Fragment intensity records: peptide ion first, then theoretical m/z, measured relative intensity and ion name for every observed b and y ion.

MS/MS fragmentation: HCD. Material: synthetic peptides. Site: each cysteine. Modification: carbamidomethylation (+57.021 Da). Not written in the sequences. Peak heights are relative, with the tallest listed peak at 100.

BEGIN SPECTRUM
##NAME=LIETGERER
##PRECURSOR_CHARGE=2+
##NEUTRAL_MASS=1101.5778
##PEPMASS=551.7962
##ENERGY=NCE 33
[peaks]
{175.12, 100} = y1
{227.18, 64} = b2
{304.16, 8} = y2
{356.22, 9} = b3
{374.19, 94} = y6 2+
{438.71, 73} = y7 2+
{460.26, 28} = y3
{495.25, 43} = y8 2+
{646.33, 14} = y5
{747.37, 19} = y6
{799.43, 10} = b7
{876.42, 62} = y7
{928.47, 51} = b8
END SPECTRUM

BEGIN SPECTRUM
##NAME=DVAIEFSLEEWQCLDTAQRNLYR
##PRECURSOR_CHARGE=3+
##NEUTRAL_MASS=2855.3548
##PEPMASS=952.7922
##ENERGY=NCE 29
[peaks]
{175.12, 9} = y1
{215.10, 57} = b2
{286.14, 100} = b3
{338.18, 3} = y2
{399.22, 16} = b4
{511.28, 12} = y8 2+
{528.27, 9} = b5
{565.31, 3} = y4
{568.79, 3} = y9 2+
{625.34, 3} = y10 2+
{675.33, 3} = b6
{705.35, 6} = y11 2+
{762.37, 3} = b7
{769.38, 10} = y12 2+
{862.42, 26} = y13 2+
{926.94, 28} = y14 2+
{991.46, 41} = y15 2+
{1021.55, 17} = y8
{1048.00, 26} = y16 2+
{1091.52, 62} = y17 2+
{1165.06, 83} = y18 2+
{1229.58, 97} = y19 2+
{1249.66, 1} = y10
{1286.12, 28} = y20 2+
{1321.64, 25} = y21 2+
END SPECTRUM

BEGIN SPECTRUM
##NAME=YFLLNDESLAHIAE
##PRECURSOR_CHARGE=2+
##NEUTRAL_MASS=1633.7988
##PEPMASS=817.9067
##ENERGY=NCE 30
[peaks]
{148.06, 6} = y1
{219.10, 5} = y2
{311.14, 100} = b2
{332.18, 1} = y3
{424.22, 38} = b3
{469.24, 19} = y4
{537.31, 4} = b4
{540.28, 11} = y5
{651.35, 4} = b5
{652.32, 5} = b11 2+
{653.36, 4} = y6
{662.84, 3} = y12 2+
{740.39, 9} = y7
{744.38, 2} = b13 2+
{766.38, 6} = b6
{869.44, 9} = y8
{984.46, 12} = y9
{1098.51, 37} = y10
{1166.57, 2} = b10
{1211.59, 26} = y11
{1303.63, 2} = b11
{1324.67, 19} = y12
END SPECTRUM

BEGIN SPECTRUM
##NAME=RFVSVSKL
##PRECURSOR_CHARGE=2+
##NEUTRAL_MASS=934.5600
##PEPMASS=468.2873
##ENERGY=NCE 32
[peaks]
{132.10, 8} = y1
{260.20, 22} = y2
{304.18, 2} = b2
{338.69, 1} = b6 2+
{347.23, 8} = y3
{402.74, 3} = b7 2+
{403.25, 9} = b3
{490.28, 28} = b4
{533.33, 1} = y5
{589.35, 72} = b5
{632.40, 8} = y6
{676.38, 100} = b6
{804.47, 17} = b7
END SPECTRUM

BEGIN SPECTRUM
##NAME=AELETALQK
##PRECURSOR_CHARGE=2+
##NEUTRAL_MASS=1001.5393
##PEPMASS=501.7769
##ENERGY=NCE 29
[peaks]
{147.11, 16} = y1
{201.09, 44} = b2
{314.17, 11} = b3
{345.20, 7} = y6 2+
{401.74, 31} = y7 2+
{443.21, 4} = b4
{560.34, 96} = y5
{689.38, 100} = y6
{802.47, 53} = y7
{856.44, 6} = b8
END SPECTRUM

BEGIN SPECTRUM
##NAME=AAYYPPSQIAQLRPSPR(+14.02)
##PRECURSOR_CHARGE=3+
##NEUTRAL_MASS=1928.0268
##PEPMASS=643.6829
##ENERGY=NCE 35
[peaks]
{143.08, 2} = b2
{189.13, 3} = y1
{306.14, 15} = b3
{469.78, 2} = y8 2+
{470.27, 5} = y4
{526.32, 3} = y9 2+
{590.35, 4} = y10 2+
{633.87, 10} = y11 2+
{682.39, 44} = y12 2+
{730.92, 100} = y13 2+
{812.45, 11} = y14 2+
{893.98, 2} = y15 2+
END SPECTRUM

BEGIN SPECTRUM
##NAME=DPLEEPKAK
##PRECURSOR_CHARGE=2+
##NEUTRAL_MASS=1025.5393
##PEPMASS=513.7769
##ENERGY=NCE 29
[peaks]
{147.11, 23} = y1
{213.09, 28} = b2
{326.17, 18} = b3
{346.24, 2} = y3
{407.74, 11} = y7 2+
{443.30, 30} = y4
{455.21, 12} = b4
{456.26, 100} = y8 2+
{572.34, 20} = y5
{584.26, 9} = b5
{681.31, 1} = b6
{701.38, 48} = y6
{814.47, 35} = y7
{880.44, 1} = b8
{911.52, 1} = y8
END SPECTRUM